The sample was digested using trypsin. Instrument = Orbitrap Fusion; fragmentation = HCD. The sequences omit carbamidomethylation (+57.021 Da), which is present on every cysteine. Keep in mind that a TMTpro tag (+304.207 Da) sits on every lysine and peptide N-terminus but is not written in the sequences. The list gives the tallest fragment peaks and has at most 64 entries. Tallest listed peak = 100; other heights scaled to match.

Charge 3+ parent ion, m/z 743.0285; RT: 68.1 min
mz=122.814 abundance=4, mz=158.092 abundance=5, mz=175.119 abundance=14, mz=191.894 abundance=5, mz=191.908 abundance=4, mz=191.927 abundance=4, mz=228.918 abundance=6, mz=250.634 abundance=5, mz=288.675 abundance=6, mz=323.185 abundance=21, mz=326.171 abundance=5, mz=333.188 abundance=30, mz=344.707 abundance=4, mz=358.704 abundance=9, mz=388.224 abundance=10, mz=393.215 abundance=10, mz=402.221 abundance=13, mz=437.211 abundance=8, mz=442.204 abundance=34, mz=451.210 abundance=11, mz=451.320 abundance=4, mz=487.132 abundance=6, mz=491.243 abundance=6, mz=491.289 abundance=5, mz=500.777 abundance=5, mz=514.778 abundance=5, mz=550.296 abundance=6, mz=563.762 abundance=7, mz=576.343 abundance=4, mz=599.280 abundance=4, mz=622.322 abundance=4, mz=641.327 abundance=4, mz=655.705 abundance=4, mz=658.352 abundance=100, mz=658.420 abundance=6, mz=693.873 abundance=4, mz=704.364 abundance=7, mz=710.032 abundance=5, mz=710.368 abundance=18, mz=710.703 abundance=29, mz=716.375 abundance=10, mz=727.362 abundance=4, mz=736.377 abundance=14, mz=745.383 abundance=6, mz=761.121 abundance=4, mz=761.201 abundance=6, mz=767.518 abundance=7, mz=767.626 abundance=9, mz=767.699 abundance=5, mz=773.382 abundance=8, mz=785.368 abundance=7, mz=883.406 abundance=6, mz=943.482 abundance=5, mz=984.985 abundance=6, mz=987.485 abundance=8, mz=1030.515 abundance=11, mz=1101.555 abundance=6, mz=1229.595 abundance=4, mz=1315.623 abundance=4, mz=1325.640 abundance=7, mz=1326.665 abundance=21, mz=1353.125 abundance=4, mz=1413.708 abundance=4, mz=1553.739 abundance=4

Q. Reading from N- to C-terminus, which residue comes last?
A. Arginine, symbol R.

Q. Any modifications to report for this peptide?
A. Yes. Present: phosphorylation on S3.

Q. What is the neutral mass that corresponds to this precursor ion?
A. 2226.064 Da, from (m/z − 1.00728) × 3.

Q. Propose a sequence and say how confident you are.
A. RDS(ph)ASPGAASGLDPLDSAR
Conf.: secure
Next best: none in contention

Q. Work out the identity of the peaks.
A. y1 = 175.12 | y3 = 333.19 | y6 = 658.35 | y7 = 773.38 | y9 = 943.48 | y10 = 1030.52 | y11 = 1101.56 | y14 = 1326.67 | y15 = 1413.71 | b2 = 576.34 | b2²⁺ = 288.68 | b5²⁺ = 451.21 | b8²⁺ = 563.76 | b9²⁺ = 599.28 | b13²⁺ = 785.37 | y1-NH3 = 158.09 | y6-NH3 = 641.33 | b3-H3PO4²⁺ = 323.19 | b4-H3PO4²⁺ = 358.70 | b5-H2O = 883.41 | b5-H3PO4²⁺ = 402.22 | b5-H2O²⁺ = 442.20 | b8-H3PO4²⁺ = 514.78 | b9-H3PO4²⁺ = 550.30 | b11-H3PO4²⁺ = 622.32 | b13-H3PO4²⁺ = 736.38 | p-H3PO4³⁺ = 710.37 | internal LDP = 326.17 | p-H3PO4³⁺ 13C = 710.70